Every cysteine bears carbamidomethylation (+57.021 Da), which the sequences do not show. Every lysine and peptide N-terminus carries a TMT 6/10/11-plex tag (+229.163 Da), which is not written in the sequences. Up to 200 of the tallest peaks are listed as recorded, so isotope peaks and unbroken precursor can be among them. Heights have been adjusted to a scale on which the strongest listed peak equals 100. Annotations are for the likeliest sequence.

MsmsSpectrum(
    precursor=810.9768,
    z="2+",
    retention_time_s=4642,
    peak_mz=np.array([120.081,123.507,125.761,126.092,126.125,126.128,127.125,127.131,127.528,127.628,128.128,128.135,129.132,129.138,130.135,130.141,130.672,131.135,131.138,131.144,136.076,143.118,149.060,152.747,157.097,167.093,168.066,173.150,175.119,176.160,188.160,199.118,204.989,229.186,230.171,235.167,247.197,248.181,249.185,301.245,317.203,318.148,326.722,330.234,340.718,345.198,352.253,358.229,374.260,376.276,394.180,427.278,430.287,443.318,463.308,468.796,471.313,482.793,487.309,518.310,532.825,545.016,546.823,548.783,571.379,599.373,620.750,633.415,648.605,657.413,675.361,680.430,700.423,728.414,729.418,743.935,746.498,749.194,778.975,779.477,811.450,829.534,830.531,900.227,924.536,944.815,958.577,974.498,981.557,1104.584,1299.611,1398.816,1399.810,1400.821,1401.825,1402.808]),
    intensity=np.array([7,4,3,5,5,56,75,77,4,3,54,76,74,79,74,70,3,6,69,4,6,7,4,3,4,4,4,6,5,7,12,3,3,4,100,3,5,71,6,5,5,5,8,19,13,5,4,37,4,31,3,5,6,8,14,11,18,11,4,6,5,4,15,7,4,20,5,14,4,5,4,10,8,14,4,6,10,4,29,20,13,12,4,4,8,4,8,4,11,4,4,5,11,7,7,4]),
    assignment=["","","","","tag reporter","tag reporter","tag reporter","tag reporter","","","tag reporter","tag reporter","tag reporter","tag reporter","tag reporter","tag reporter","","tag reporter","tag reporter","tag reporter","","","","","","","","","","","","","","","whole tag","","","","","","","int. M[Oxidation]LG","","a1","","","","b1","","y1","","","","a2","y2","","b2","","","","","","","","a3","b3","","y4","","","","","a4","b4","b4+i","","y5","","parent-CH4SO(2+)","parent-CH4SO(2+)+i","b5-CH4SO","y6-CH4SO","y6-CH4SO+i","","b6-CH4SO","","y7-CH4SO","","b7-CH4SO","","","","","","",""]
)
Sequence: QLQEM[Oxidation]LGLSK
Chance of being right: 99%
Formula: C65[13C]8H127N15[15N]2O21S; Calculated mass: 1619.9322 Da; Mass error: +4.2 ppm; Share of listed intensity explained: 74%; Bonds covered: 8 of 9; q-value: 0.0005; Measured neutral mass: 1619.939 Da; Residues whose order the peaks leave open: G7-L8

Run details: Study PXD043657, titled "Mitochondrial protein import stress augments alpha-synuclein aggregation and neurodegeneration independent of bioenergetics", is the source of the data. Biological source: Mus musculus. Recorded for this sample: material: spinal cord, Triton X-100 insoluble fraction; extract: 0.5% Triton X-100 insoluble fraction. Digestion: trypsin. The mass spectrometer was Orbitrap Fusion Lumos.